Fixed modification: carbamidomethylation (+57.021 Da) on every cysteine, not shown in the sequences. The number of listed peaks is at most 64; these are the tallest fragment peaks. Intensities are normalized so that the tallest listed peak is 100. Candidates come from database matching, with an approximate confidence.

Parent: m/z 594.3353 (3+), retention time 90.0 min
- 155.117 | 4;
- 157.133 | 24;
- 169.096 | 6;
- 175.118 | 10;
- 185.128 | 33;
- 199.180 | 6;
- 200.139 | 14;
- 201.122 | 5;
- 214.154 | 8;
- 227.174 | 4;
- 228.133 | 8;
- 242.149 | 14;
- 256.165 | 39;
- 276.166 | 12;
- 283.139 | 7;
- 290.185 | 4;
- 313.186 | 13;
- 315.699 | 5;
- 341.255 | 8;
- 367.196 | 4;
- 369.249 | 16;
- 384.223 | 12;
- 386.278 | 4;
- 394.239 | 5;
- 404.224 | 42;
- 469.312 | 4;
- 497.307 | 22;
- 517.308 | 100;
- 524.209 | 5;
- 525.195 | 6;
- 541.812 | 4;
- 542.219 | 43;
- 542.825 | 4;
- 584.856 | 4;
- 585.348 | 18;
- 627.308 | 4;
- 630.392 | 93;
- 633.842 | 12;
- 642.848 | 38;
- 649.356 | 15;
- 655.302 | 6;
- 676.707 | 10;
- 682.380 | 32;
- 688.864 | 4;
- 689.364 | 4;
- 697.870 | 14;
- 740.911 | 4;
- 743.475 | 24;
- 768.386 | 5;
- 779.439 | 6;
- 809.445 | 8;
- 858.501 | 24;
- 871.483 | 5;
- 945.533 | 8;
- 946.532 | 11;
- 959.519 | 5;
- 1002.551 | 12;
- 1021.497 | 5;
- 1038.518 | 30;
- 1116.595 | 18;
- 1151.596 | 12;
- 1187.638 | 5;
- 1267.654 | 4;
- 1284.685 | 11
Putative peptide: ALALQPANGSDILLQTR
Assignment confidence: near certain, 99%
Also possible: none
Modifications: none
Formula: C77H133N23O25
Calculated mass: 1779.9843 Da
Precursor error: -0.1 ppm
Bonds covered: 15 of 16
Taxon: Arabidopsis thaliana
Observed mass: 1779.984 Da
Specificity: one end was not made by the enzyme
Order not shown by the fragments: A1-L2
Fragment assignments: 157.133: a2, 169.096: int. PA, 175.118: y1, 185.128: b2, 199.180: int. IL-CO, 214.154: int. LQ-CO, 227.174: int. IL, 242.149: int. LQ, 256.165: b3, 276.166: y2, 283.139: int. PAN, 313.186: int. ALQ, 315.699: y5 2+, 341.255: a4, 369.249: b4, 404.224: y3, 469.312: a5, 497.307: b5, 517.308: y4, 542.219: int. PANGSD, 630.392: y5, 633.842: y12-H2O 2+, 642.848: y12 2+, 697.870: y13-H2O 2+, 743.475: y6, 779.439: b8, 858.501: y7, 945.533: y8, 1002.551: y9, 1021.497: b11-NH3, 1038.518: b11, 1116.595: y10, 1151.596: b12, 1187.638: y11, 1267.654: y12-NH3, 1284.685: y12

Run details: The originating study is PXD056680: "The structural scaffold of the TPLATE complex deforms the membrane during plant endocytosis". Origin (species): Arabidopsis thaliana. Protease: trypsin.